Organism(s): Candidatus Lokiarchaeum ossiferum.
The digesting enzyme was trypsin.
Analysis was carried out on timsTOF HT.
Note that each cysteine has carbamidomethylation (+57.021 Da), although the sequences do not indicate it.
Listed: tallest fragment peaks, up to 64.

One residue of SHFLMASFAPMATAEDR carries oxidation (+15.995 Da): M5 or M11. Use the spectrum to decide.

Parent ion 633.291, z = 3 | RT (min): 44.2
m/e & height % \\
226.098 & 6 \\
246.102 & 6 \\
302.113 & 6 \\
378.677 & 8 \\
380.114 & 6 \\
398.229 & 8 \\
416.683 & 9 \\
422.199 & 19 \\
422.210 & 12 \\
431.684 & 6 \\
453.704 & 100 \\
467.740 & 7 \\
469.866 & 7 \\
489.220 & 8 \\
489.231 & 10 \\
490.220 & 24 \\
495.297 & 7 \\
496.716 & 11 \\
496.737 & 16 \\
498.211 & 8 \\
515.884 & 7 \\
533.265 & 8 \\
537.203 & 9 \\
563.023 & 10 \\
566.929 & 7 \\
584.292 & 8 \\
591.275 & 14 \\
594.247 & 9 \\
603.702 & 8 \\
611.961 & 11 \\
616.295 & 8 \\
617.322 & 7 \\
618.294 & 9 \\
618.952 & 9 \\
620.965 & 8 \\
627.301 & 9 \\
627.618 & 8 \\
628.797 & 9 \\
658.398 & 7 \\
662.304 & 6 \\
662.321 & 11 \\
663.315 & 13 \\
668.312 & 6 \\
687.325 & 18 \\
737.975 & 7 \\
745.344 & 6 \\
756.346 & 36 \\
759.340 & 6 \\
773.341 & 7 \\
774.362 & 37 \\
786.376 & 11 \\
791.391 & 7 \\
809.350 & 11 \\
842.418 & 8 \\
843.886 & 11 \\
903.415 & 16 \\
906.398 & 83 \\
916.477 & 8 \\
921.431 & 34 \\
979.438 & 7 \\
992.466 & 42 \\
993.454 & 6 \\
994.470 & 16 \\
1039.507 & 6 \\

M11 is the modified position, so the peptide reads SHFLMASFAPM[Oxidation]ATAEDR. Placement on M11 fits y8++ at 453.704, y8 at 906.398 and b9 at 992.466; placement on M5 does not.

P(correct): 99%
Fragment matches: 378.677 is b7-H2O++, 453.704 is y8++, 489.220 is y9++, 490.220 is y4, 496.737 is b9++, 591.275 is y5, 611.961 is precursor-CH4SO+++, 616.295 is b5, 627.618 is precursor-NH3+++, 662.304 is y6, 687.325 is b6, 745.344 is y7-CH4SO, 756.346 is b7-H2O, 774.362 is b7, 809.350 is y7, 903.415 is b8-H2O, 906.398 is y8, 921.431 is b8, 992.466 is b9